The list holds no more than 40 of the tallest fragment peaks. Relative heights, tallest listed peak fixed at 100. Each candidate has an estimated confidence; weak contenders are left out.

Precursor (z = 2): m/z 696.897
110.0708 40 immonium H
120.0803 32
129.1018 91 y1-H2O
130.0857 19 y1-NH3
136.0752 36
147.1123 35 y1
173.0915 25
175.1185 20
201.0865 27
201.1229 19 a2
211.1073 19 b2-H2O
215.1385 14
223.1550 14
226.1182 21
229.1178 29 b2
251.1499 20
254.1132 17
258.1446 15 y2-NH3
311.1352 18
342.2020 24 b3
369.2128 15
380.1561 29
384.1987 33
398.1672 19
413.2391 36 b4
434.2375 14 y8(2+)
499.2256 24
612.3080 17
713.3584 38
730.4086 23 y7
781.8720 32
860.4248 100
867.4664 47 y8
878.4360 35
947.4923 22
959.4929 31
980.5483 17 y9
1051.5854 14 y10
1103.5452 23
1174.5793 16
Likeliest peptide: [Delta:H(2)C(2)]-TTLAIHAIAEAQK - fairly high, 85%
PTMs: an acetaldehyde adduct on the N-terminus | Monoisotopic mass: 1391.7773 Da | Share of listed intensity explained: 39% | Backbone bonds with an ion: 6 of 12 | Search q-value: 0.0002 | Source protein: Protein RecA (recA, A0A1P8JJU7) | Residues whose order the peaks leave open: T1-T2, A7-Q12

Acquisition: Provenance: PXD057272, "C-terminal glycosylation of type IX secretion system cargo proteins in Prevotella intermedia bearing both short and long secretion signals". This sample is of Prevotella intermedia ATCC 25611 = DSM 20706 origin. Conditions of this sample: strain: ATCC 25611; medium: brain-heart infusion and tryptic soy broth with hemin, vitamin K and cysteine; time: 24 h growth. Peptides were generated by digestion with trypsin. Note that the instrument was Orbitrap Fusion Lumos.